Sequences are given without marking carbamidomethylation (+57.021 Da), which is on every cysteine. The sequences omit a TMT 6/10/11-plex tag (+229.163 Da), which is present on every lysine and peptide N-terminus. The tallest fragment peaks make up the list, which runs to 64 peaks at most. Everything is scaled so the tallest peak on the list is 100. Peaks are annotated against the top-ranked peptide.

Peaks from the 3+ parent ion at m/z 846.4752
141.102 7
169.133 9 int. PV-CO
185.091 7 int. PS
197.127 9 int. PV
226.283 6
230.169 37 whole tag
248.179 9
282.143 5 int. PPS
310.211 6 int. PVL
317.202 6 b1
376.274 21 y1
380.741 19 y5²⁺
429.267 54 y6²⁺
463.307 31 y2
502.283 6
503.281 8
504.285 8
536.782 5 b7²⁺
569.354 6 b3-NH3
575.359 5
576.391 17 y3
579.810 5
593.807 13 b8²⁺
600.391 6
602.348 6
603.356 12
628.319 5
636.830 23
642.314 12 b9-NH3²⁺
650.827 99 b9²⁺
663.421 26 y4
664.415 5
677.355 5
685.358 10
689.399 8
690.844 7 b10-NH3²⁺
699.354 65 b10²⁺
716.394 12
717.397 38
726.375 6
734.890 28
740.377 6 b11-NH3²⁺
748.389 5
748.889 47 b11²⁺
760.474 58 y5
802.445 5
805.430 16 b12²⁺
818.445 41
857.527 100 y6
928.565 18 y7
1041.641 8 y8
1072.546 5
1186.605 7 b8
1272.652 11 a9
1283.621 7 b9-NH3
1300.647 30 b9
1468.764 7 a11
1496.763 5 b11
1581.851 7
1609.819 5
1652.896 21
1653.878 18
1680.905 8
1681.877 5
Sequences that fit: {"SLRPEMENNPVLAPPSLSK": "99%"}
Modified residues: only the fixed ones | Chemical formula: C106[13C]8H191N27[15N]2O33S | Error: -2.0 ppm | Intensity explained: 70% | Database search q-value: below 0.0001 | Species: Homo sapiens | Neutral mass: 2536.404 Da | Residues whose order the peaks leave open: L2-E7

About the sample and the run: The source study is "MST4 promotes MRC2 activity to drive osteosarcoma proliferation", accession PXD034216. The sample originates from Homo sapiens. Experimental condition: strain: SaOS-2; material: osteosarcoma cells; tmt mix: MST4 overexpression and empty vector control, three replicates each. Digestion protease: trypsin. Instrument: Orbitrap Fusion (fragmentation by HCD).